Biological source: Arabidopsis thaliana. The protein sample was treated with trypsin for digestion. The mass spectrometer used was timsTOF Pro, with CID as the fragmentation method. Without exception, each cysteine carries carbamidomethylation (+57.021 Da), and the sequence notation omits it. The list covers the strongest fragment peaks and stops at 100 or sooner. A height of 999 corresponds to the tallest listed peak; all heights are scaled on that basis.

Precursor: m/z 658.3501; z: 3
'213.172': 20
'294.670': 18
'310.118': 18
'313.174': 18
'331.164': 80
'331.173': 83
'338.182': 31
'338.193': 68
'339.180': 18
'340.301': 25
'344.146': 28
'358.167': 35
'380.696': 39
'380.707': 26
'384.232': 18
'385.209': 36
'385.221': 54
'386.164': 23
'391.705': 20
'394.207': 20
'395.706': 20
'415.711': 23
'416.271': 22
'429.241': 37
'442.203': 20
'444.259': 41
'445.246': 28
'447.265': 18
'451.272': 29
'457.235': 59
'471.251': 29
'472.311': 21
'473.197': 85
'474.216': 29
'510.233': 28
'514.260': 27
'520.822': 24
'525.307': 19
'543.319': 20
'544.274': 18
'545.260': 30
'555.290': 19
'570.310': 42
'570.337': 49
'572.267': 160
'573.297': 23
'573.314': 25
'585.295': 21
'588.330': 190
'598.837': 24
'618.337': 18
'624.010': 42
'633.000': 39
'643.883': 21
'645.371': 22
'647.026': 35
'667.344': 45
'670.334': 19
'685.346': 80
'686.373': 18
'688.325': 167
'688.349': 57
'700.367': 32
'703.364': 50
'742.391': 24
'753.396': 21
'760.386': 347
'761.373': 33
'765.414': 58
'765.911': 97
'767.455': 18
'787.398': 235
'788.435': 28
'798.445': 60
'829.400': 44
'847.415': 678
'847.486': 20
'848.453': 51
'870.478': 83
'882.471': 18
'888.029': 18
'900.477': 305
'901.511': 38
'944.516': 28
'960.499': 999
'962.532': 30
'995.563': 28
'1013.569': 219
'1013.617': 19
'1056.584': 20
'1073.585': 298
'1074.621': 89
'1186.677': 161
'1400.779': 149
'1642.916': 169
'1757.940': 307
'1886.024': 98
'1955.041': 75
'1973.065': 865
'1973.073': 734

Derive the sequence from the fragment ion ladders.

Precursor (3+) at m/z 658.3501: neutral mass 1972.028 Da.

From the C-terminus, the y series, with water plus one proton (19.018) as its origin:
y2 338.182: +319.164 = a gap that could be R + Y
y3 451.272: +113.090 = L/I
y4 588.330: +137.058 = H
y5 703.364: +115.034 = D
y6 760.386: +57.022 = G
y7 847.415: +87.029 = S
y8 960.499: +113.084 = L/I
y9 1073.585: +113.086 = L/I
y10 1186.677: +113.092 = L/I
y12 1400.779: +214.102 = a gap that could be D + V
y14 1642.916: +242.137 = a gap that could be E + L/I, or K + N
y15 1757.940: +115.024 = D
y16 1886.024: +128.084 = K
MH+ - last y ion: 87.01 = S

b ladder, starting at 1.007 for a proton, read from the N-terminus:
b 331.164: +330.157 = a stretch that the mass alone does not identify
b 444.259: +113.095 = L/I
b 573.297: +129.038 = E
b 688.325: +115.028 = D
b 787.398: +99.073 = V
b 900.477: +113.079 = L/I
b 1013.569: +113.092 = L/I

Together the steps give SKDLEDVLLLSGDHL(319.164 Da), with each open stretch written as its mass. Read L as L or I.

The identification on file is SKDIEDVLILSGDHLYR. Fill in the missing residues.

- YR: calculated 319.164, observed 319.164
The whole peptide comes to 1972.027 Da, against 1972.028 measured.

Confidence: 99%
Peak labels: y8 = 960.499, parent = 1973.065, y7 = 847.415, y6 = 760.386, y15 = 1757.940, b8 = 900.477, y9 = 1073.585, b7 = 787.398, b9 = 1013.569, y4 = 588.330, y14 = 1642.916, b6 = 688.325, y10 = 1186.677, y12 = 1400.779, y16 = 1886.024, y13^2+i = 765.911, internal DIED = 473.197, y15-18^2 = 870.478, y5-18 = 685.346, b3 = 331.164, internal IEDV = 457.235, y13^2 = 765.414, y5 = 703.364, y7-18 = 829.400, b4 = 444.259, y6^2 = 380.696, internal DIE = 358.167, y2 = 338.182, y3 = 451.272, b9-18 = 995.563, b11-17^2 = 598.837, b5 = 573.297, b14-17^2 = 753.396, b7^2 = 394.207, b5-18 = 555.290, y4^2 = 294.670, internal GDH = 310.118, b8-18 = 882.471